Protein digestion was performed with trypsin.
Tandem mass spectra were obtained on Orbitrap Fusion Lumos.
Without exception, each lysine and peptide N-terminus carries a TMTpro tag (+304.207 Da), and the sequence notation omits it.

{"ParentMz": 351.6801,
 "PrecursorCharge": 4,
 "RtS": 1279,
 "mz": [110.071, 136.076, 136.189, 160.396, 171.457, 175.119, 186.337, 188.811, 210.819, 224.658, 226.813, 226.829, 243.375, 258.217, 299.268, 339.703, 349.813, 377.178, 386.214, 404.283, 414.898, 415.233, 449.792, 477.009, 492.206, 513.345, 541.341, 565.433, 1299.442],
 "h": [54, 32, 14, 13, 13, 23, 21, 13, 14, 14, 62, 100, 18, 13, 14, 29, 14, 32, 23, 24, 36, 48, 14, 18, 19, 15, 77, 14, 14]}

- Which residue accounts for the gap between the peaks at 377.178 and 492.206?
  The residue mass of aspartate (D) is 115.027, which matches the gap of 115.028.

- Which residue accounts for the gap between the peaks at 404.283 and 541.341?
  The residue mass of histidine (H) is 137.059, which matches the gap of 137.058.

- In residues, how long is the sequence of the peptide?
  It has 9 residues.

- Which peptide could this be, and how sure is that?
  VHHAYDSDR - confident, 99%

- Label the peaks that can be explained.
  110.071 immonium H, 136.076 immonium Y, 175.119 y1, 339.703 b3++, 377.178 y3, 404.283 b1, 492.206 y4, 513.345 a2, 541.341 b2

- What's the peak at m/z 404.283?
  m/z 404.283 represents b1, namely the first residue (V), charge 1+.

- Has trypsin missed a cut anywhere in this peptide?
  Zero.

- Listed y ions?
  y1, y3 and y4.

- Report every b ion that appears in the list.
  b1, b2 and b3.